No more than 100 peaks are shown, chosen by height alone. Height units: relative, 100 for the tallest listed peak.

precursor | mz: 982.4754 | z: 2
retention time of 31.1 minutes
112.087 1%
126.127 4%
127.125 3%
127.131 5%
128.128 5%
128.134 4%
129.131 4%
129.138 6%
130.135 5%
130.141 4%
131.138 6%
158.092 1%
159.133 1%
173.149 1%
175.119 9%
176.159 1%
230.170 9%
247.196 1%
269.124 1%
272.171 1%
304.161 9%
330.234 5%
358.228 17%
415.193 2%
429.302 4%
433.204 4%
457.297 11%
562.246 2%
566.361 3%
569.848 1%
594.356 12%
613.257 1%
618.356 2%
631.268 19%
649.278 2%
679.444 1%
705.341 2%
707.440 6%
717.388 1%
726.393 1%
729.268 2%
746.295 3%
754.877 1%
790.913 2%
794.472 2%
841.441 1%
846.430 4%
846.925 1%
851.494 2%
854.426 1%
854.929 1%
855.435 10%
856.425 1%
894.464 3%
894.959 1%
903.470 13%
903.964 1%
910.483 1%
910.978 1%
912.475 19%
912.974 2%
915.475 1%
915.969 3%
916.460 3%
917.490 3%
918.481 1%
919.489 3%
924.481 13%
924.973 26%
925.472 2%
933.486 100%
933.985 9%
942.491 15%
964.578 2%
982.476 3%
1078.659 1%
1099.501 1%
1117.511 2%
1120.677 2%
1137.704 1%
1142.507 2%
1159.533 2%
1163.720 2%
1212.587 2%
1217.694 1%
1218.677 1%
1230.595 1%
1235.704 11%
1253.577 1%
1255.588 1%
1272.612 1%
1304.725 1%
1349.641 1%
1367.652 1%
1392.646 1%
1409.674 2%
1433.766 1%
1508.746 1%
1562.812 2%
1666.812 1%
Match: (tmt)-QVHISGIRDS(ph)EEER
Match probability: 99%
Other possibilities: none close
PTMs: a TMT 6/10/11-plex tag on the N-terminus and phosphorylation on S10 | Chemical formula: C75[13C]4H132N24[15N]O31P | Monoisotopic mass: 1962.9363 Da | Bond coverage: 13 of 13 | Protein match: Myomesin-1 (Myom1, Q62234) | Residues: 156-169 | Protein's organism: Mus musculus | Observed mass: 1962.936 Da
Ion assignments: 175.119 -> y1 | 304.161 -> y2 | 433.204 -> y3 | 562.246 -> y4 | 358.228 -> b1 | 457.297 -> b2 | 594.356 -> b3 | 707.440 -> b4 | 794.472 -> b5 | 851.494 -> b6 | 964.578 -> b7 | 1120.677 -> b8 | 1235.704 -> b9 | 618.356 -> b9²⁺ | 158.092 -> y1-NH3 | 415.193 -> y3-H2O | 631.268 -> y5-H3PO4 | 746.295 -> y6-H3PO4 | 1159.533 -> y10-H3PO4 | 1272.612 -> y11-H3PO4 | 1409.674 -> y12-H3PO4 | 705.341 -> y12-H3PO4²⁺ | 1508.746 -> y13-H3PO4 | 754.877 -> y13-H3PO4²⁺ | 1217.694 -> b9-H2O | 1218.677 -> b9-NH3 | 1304.725 -> b10-H3PO4 | 1433.766 -> b11-H3PO4 | 717.388 -> b11-H3PO4²⁺ | 1562.812 -> b12-H3PO4 | 846.430 -> b13-H3PO4²⁺ | 330.234 -> a1 | 429.302 -> a2 | 566.361 -> a3 | 679.444 -> a4 | 933.486 -> p-H3PO4²⁺ | 982.476 -> p²⁺ | 112.087 -> imm. R-NH3 | 230.170 -> intact tag | 126.127 -> reporter | 127.125 -> reporter | 127.131 -> reporter | 128.128 -> reporter | 128.134 -> reporter | 129.131 -> reporter | 129.138 -> reporter | 130.135 -> reporter | 130.141 -> reporter | 131.138 -> reporter | 846.925 -> b13-H3PO4²⁺ iso1 | 933.985 -> p-H3PO4²⁺ iso1

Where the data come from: This sample is of Mus musculus origin. Proteolysis: trypsin. Measurements were performed with Orbitrap Fusion Lumos as the instrument.